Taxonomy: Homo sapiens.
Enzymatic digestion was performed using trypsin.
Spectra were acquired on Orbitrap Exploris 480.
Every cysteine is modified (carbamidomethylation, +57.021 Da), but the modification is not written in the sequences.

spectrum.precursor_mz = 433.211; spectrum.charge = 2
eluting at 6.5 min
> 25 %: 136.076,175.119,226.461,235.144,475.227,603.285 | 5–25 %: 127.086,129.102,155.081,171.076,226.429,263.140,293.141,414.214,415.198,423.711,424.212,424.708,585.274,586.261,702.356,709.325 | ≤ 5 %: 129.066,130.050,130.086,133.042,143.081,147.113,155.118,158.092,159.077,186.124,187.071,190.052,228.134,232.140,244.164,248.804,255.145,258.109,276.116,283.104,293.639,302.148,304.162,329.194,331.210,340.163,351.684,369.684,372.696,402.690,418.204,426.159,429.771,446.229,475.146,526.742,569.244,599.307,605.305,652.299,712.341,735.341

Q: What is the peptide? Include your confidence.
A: YVQGNER - 0.99

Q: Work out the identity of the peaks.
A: 136.08: immonium Y; 158.09: y1-NH3; 175.12: y1; 228.13: int(VQ); 235.14: a2; 263.14: b2; 293.14: y5-H2O 2+; 302.15: y5 2+; 304.16: y2; 351.68: y6 2+; 418.20: y3; 424.21: prec-H2O 2+; 475.23: y4; 585.27: y5-H2O; 586.26: y5-NH3; 603.29: y5; 702.36: y6

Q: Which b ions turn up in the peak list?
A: b2.